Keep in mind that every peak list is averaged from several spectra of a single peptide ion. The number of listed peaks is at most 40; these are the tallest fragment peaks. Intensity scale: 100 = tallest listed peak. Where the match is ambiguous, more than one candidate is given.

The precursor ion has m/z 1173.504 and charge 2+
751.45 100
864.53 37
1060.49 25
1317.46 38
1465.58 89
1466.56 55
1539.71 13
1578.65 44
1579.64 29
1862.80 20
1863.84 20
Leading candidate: QQQVGNIIMC[Carbamidomethyl]NSNS[Phospho]PEQYR
ID confidence: 0.45
Also possible: QQQVGNIIMC[Carbamidomethyl]NS[Phospho]NSPEQYR (confidence 0.05); QQQVGNIIMC[Carbamidomethyl]NSNSPEQY[Phospho]R (confidence 0.05); another sequence or form (confidence 0.45)
The site of the modification is ambiguous.
Ions assigned, taking the likeliest candidate:
| m/z | ion |
|---|---|
| 751.45 | b7-NH3 |
| 864.53 | b8-NH3 |
| 1060.49 | y8 |
| 1317.46 | y10-NH3 |
| 1465.58 | y11 |
| 1466.56 | y11 M+1 |
| 1578.65 | y12 |
| 1579.64 | y12 M+1 |
| 1862.80 | y15 |

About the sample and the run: The sample was prepared from Plasmodium falciparum. Fragmentation = CID. The fragment scans are low resolution (about ±0.5 m/z).